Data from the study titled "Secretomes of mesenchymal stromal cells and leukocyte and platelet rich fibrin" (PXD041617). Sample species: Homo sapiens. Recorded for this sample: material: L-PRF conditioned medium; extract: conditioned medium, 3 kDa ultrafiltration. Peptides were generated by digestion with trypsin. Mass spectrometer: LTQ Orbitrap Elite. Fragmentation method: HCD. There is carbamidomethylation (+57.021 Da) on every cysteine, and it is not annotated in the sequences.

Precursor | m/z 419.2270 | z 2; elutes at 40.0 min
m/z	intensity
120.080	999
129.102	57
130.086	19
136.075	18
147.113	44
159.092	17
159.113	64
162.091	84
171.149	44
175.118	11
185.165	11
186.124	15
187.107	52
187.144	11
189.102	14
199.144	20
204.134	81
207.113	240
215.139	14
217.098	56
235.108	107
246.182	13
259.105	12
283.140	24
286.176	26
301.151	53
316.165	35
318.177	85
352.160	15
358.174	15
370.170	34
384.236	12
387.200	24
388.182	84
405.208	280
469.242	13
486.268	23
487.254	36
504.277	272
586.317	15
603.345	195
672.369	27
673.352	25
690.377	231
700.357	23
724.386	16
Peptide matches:
#1 FSVVSNGK (high, 99%)
Chemical formula: C37H60N10O12 | Calculated monoisotopic mass: 836.4392 Da | Mass error: +0.3 ppm | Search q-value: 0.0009 | Termini: one end was not made by the enzyme | Stretches of unproven order: none
Ions assigned: imm. F at 120.080, y1-H2O at 129.102, y1-NH3 at 130.086, y1 at 147.113, internal VV-CO at 171.149, y2-H2O at 186.124, y2-NH3 at 187.107, internal VV at 199.144, y2 at 204.134, a2 at 207.113, b2-H2O at 217.098, b2 at 235.108, internal SNG at 259.105, internal SVV at 286.176, y3-NH3 at 301.151, b3-H2O at 316.165, y3 at 318.177, internal VSNG at 358.174, y4-H2O at 387.200, y4-NH3 at 388.182, y4 at 405.208, y5-H2O at 486.268, y5-NH3 at 487.254, y5 at 504.277, y6-NH3 at 586.317, y6 at 603.345, y7-H2O at 672.369, y7-NH3 at 673.352, y7 at 690.377